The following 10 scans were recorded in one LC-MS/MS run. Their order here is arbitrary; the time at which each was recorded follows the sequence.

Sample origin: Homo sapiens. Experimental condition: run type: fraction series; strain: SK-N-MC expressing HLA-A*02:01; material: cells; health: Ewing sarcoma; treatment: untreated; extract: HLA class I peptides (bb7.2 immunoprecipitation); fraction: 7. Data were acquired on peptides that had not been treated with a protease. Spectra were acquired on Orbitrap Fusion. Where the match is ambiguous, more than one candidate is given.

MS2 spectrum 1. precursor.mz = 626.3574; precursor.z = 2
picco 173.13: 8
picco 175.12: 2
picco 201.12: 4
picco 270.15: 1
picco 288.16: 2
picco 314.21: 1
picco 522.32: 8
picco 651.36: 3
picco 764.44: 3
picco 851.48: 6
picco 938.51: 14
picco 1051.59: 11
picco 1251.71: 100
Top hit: SILSSLEPLHR (almost certain)
Ion assignments: [(175.12, "y1"), (522.32, "y4"), (651.36, "y5"), (764.44, "y6"), (851.48, "y7"), (938.51, "y8"), (1051.59, "y9"), (201.12, "b2"), (314.21, "b3"), (173.13, "a2"), (1251.71, "precursor"), (270.15, "internal LSS-H2O"), (288.16, "internal LSS")]
tR = 67.2 min

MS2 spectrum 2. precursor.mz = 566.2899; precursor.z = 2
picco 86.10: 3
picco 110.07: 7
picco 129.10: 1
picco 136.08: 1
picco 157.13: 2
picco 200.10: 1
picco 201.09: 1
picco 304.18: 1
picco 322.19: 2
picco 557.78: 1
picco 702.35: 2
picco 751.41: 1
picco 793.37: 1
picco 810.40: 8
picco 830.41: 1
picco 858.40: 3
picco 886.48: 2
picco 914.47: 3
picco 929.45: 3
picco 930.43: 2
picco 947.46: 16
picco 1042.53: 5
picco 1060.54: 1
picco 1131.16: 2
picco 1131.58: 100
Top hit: ALHSRWYQA (almost certain)
Ion assignments: [(810.40, "y6"), (947.46, "y7"), (1060.54, "y8"), (322.19, "b3"), (751.41, "b6"), (914.47, "b7"), (1042.53, "b8"), (200.10, "y2-H2O"), (201.09, "y2-NH3"), (793.37, "y6-NH3"), (929.45, "y7-H2O"), (930.43, "y7-NH3"), (304.18, "b3-H2O"), (157.13, "a2"), (886.48, "a7"), (557.78, "precursor-NH3^2"), (1131.58, "precursor"), (86.10, "immonium L/I"), (110.07, "immonium H"), (136.08, "immonium Y")]
tR = 39.3 min

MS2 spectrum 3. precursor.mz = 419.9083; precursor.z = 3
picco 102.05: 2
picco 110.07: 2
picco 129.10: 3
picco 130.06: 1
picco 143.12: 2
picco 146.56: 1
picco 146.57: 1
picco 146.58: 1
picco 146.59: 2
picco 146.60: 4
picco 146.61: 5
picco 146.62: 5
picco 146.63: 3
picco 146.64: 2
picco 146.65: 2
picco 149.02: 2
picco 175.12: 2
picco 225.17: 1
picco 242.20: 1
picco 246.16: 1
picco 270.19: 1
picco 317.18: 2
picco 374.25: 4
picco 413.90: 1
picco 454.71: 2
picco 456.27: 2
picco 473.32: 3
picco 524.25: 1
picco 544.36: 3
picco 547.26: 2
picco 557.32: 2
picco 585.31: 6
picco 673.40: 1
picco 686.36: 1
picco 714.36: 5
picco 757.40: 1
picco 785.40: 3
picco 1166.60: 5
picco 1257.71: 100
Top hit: RLWEEAVKAR (almost certain)
Ion assignments: [(175.12, "y1"), (246.16, "y2"), (374.25, "y3"), (473.32, "y4"), (544.36, "y5"), (673.40, "y6"), (270.19, "b2"), (456.27, "b3"), (585.31, "b4"), (714.36, "b5"), (785.40, "b6"), (242.20, "a2"), (557.32, "a4"), (686.36, "a5"), (757.40, "a6"), (413.90, "precursor-H2O^3"), (1257.71, "precursor"), (102.05, "immonium E")]
tR = 40.6 min

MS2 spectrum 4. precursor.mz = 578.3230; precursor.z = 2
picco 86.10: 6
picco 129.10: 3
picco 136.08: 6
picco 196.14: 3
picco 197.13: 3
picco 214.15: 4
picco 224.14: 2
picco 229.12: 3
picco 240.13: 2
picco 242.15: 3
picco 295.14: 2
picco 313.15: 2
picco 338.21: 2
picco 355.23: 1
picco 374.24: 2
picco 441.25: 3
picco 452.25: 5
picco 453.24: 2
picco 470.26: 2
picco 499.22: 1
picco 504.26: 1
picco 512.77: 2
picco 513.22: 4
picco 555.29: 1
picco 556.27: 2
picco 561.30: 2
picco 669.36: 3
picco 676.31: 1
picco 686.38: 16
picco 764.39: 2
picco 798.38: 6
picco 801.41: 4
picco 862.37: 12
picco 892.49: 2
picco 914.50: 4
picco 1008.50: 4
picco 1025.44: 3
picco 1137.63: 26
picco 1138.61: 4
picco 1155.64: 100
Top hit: QLLDPSQKNL (almost certain)
Ion assignments: [(374.24, "y3"), (686.38, "y6"), (801.41, "y7"), (914.50, "y8"), (242.15, "b2"), (355.23, "b3"), (470.26, "b4"), (512.77, "b9^2"), (229.12, "y2-NH3"), (669.36, "y6-NH3"), (224.14, "b2-H2O"), (338.21, "b3-NH3"), (452.25, "b4-H2O"), (453.24, "b4-NH3"), (764.39, "b7-H2O"), (892.49, "b8-H2O"), (504.26, "b9-NH3^2"), (214.15, "a2"), (1155.64, "precursor"), (295.14, "internal PSQ-H2O"), (313.15, "internal PSQ"), (441.25, "internal PSQK"), (555.29, "internal PSQKN"), (86.10, "immonium L/I")]
tR = 50.8 min

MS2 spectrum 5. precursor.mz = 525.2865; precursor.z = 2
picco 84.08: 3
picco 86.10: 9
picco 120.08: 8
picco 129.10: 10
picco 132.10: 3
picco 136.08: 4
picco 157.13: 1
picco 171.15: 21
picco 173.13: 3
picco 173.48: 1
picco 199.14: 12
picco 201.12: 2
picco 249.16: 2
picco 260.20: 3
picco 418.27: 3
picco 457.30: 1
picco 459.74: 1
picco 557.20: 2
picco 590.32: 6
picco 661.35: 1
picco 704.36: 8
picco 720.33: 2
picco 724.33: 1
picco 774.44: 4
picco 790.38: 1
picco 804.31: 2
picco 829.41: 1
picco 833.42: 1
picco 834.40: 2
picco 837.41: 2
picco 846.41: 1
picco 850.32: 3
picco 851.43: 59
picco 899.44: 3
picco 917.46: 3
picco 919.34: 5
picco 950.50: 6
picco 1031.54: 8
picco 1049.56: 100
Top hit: VVFNGDGTKI (almost certain)
Ion assignments: [(132.10, "y1"), (260.20, "y2"), (418.27, "y4"), (590.32, "y6"), (704.36, "y7"), (851.43, "y8"), (950.50, "y9"), (199.14, "b2"), (790.38, "b8"), (459.74, "b9^2"), (833.42, "y8-H2O"), (834.40, "y8-NH3"), (171.15, "a2"), (1049.56, "precursor"), (84.08, "immonium K-NH3"), (86.10, "immonium L/I"), (120.08, "immonium F")]
tR = 49.5 min

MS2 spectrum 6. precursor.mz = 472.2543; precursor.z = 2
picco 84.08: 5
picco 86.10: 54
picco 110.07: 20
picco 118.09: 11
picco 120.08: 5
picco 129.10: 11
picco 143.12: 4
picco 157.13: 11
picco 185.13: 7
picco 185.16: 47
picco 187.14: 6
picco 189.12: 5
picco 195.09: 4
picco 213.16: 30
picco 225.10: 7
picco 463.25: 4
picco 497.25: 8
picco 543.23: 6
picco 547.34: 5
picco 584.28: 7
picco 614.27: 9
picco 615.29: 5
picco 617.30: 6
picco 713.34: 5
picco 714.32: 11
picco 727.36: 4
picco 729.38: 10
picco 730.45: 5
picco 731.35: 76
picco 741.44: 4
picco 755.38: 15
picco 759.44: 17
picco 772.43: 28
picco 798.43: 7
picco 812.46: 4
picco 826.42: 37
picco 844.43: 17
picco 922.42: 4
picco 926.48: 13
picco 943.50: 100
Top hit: VLFSHGNAV (almost certain)
Ion assignments: [(118.09, "y1"), (189.12, "y2"), (497.25, "y5"), (584.28, "y6"), (731.35, "y7"), (844.43, "y8"), (213.16, "b2"), (755.38, "b7"), (826.42, "b8"), (713.34, "y7-H2O"), (714.32, "y7-NH3"), (185.16, "a2"), (798.43, "a8"), (463.25, "precursor-H2O^2"), (943.50, "precursor"), (195.09, "internal HG"), (225.10, "internal SH"), (86.10, "immonium L/I"), (110.07, "immonium H"), (120.08, "immonium F")]
tR = 46.6 min

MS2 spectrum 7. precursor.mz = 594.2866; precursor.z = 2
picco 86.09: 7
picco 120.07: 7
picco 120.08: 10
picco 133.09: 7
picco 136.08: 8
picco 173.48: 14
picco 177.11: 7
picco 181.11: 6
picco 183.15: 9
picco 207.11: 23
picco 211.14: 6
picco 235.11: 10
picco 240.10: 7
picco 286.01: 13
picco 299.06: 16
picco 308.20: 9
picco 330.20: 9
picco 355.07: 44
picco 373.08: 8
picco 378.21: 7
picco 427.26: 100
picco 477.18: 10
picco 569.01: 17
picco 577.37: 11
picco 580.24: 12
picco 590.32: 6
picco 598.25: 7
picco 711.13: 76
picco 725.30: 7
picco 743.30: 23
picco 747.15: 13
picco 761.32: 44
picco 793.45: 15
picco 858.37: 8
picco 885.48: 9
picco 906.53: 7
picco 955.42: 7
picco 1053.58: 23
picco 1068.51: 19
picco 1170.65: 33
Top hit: SFSEFYPPLT (almost certain)
Ion assignments: [(120.07, "y1"), (330.20, "y3"), (427.26, "y4"), (590.32, "y5"), (235.11, "b2"), (598.25, "b5"), (761.32, "b6"), (858.37, "b7"), (955.42, "b8"), (1068.51, "b9"), (580.24, "b5-H2O"), (743.30, "b6-H2O"), (207.11, "a2"), (183.15, "internal PL-CO"), (211.14, "internal PL"), (308.20, "internal PPL"), (86.09, "immonium L/I"), (120.08, "immonium F"), (136.08, "immonium Y")]
tR = 93.2 min

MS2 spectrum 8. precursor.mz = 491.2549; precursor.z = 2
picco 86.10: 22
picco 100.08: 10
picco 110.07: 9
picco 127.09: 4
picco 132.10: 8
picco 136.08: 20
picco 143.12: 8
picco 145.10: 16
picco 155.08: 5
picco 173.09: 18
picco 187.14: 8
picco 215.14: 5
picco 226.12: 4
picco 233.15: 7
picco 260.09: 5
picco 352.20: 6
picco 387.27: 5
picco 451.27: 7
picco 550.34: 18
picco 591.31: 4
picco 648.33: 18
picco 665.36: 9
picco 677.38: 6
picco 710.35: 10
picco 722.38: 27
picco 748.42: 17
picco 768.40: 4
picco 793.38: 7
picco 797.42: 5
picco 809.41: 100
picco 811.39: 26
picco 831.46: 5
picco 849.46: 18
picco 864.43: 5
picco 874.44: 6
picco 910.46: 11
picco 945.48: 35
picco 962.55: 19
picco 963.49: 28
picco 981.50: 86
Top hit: ATSGDYLRV (almost certain)
Ion assignments: [(387.27, "y3"), (550.34, "y4"), (665.36, "y5"), (722.38, "y6"), (809.41, "y7"), (910.46, "y8"), (173.09, "b2"), (864.43, "b8"), (100.08, "y1-H2O"), (648.33, "y5-NH3"), (155.08, "b2-H2O"), (145.10, "a2"), (981.50, "precursor"), (260.09, "internal SGD"), (86.10, "immonium L/I"), (136.08, "immonium Y")]
tR = 47.7 min

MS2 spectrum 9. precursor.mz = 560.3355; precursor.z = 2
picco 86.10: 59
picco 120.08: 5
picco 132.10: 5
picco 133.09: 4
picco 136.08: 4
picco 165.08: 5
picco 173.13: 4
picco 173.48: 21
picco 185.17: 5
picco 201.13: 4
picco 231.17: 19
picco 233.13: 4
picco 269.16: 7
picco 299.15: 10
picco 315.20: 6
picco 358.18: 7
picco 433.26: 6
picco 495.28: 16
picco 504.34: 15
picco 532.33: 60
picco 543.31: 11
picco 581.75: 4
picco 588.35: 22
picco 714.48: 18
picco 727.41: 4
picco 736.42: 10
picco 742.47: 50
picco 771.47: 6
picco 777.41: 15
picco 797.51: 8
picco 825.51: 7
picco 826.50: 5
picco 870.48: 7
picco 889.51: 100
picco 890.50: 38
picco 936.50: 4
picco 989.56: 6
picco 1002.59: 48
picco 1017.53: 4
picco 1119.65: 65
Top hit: RIYVPLM[Oxidation]LV (almost certain)
Ion assignments: [(231.17, "y2"), (588.35, "y5"), (433.26, "b3"), (532.33, "b4"), (315.20, "b5^2"), (742.47, "b6"), (889.51, "b7"), (1002.59, "b8"), (825.51, "b7-CH4SO"), (504.34, "a4"), (714.48, "a6"), (358.18, "internal PLM[Oxidation]"), (86.10, "immonium L/I"), (136.08, "immonium Y")]
tR = 86.6 min

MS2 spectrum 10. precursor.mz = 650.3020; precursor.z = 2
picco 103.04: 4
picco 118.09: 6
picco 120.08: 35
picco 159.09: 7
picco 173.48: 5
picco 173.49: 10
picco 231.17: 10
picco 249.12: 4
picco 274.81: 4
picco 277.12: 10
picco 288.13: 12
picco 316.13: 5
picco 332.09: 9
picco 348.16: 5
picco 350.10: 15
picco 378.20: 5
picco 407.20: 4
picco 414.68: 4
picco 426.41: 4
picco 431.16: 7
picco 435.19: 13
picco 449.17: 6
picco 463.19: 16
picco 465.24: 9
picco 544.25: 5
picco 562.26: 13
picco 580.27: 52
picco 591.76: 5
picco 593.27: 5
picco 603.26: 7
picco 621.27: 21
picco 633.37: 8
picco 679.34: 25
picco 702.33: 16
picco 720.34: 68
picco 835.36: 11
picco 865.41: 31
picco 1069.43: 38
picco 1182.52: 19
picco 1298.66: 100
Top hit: GTFEWVDSM[Oxidation]LV (almost certain)
Ion assignments: [(118.09, "y1"), (231.17, "y2"), (378.20, "y3"), (465.24, "y4"), (580.27, "y5"), (679.34, "y6"), (865.41, "y7"), (435.19, "b4"), (621.27, "b5"), (720.34, "b6"), (835.36, "b7"), (1069.43, "b9"), (1182.52, "b10"), (562.26, "y5-H2O"), (288.13, "b3-H2O"), (603.26, "b5-H2O"), (702.33, "b6-H2O"), (593.27, "a5"), (249.12, "internal TF"), (277.12, "internal FE"), (316.13, "internal EW"), (332.09, "internal DSM[Oxidation]-H2O"), (348.16, "internal SM[Oxidation]L"), (350.10, "internal DSM[Oxidation]"), (449.17, "internal VDSM[Oxidation]"), (463.19, "internal DSM[Oxidation]L"), (120.08, "immonium F"), (159.09, "immonium W")]
tR = 100.5 min